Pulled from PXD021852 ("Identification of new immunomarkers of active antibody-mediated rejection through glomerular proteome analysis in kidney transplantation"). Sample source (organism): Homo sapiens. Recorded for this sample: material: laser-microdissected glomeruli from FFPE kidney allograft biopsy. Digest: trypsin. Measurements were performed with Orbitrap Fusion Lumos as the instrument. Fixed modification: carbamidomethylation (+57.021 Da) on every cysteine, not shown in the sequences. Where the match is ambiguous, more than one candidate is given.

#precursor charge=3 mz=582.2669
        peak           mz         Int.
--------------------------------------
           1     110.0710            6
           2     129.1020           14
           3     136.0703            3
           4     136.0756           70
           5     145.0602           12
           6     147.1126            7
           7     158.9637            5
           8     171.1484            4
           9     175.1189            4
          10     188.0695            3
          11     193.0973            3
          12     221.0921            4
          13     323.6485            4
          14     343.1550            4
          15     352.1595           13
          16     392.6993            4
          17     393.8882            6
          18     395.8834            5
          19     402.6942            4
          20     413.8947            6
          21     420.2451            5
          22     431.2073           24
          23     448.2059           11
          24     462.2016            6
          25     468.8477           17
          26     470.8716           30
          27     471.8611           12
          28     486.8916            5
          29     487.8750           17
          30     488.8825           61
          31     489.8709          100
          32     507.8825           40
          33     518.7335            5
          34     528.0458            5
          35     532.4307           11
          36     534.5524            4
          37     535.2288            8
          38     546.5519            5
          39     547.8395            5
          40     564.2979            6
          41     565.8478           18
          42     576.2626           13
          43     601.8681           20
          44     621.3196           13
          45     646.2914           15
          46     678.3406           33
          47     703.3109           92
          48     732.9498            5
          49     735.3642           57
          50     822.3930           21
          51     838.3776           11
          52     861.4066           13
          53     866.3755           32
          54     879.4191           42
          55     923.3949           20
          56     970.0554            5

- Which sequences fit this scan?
  RGGSSSGGGYGSGGGGSSSVK
Est. probability: 99%
Not ruled out: n/a

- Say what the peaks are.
  703.3109 b9 | 136.0756 imm(Y) | 735.3642 y9 | 879.4191 y11 | 678.3406 y8 | 866.3755 b10 | 431.2073 y11-H2O²⁺ | 822.3930 y10 | 923.3949 b11 | 646.2914 b8 | 129.1020 y1-H2O | 352.1595 b9²⁺ | 576.2626 prec-H2O³⁺ | 861.4066 y11-H2O | 621.3196 y7 | 145.0602 int(GS) | 838.3776 a10 | 147.1126 y1 | 462.2016 b11²⁺ | 564.2979 y6 | 420.2451 y4 | 343.1550 b9-H2O²⁺ | 402.6942 y10-H2O²⁺ | 323.6485 b8²⁺ | 221.0921 int(GY) | 193.0973 int(GY-CO)

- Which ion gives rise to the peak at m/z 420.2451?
  mz=420.2451; ion=y4; description=the last 4 residues (SSVK), charge 1+

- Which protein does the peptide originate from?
  Keratin, type II cytoskeletal 2 epidermal (KRT2, P35908), residues 603 to 623.